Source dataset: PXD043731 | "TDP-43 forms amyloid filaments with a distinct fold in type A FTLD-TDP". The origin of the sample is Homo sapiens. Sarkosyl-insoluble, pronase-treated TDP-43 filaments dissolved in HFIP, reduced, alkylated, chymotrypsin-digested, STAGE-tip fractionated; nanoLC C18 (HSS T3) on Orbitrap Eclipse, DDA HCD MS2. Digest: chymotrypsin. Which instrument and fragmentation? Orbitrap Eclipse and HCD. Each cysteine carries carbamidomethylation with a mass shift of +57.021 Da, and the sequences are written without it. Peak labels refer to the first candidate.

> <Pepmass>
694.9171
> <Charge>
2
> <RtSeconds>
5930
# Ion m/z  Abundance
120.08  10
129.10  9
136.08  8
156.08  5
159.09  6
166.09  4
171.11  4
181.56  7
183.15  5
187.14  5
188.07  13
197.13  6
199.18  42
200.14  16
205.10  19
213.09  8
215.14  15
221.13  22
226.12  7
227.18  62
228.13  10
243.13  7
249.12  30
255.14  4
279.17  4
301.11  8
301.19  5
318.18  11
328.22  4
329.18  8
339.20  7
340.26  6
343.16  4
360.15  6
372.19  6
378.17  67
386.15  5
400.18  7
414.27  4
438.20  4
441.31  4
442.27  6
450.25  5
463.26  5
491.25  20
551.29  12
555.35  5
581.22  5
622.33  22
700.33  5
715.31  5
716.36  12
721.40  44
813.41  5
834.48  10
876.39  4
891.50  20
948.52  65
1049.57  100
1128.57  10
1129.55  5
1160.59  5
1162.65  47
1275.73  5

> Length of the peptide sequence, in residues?
14 residues.

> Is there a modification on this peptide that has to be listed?
The answer is no.

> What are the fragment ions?
y1 +F at 166.09; y4 +AGR at 450.25; y5 +T at 551.29; y6 +A at 622.33; y7 +V at 721.40; y8 +I at 834.48; y9 +G at 891.50; y10 +G at 948.52; y11 +T at 1049.57; y12 +I at 1162.65; b2 +IL at 227.18; b3 +I at 340.26; b4 +T at 441.31; b6 +GG at 555.35; a2 at 199.18; int GI at 171.11; int IT-CO at 187.14; int IT-H2O at 197.13; int IT at 215.14; int GGI at 228.13; int LIT at 328.22; int ITGG at 329.18; imm. F at 120.08

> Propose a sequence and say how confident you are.
ILITGGIVATAGRF - 0.99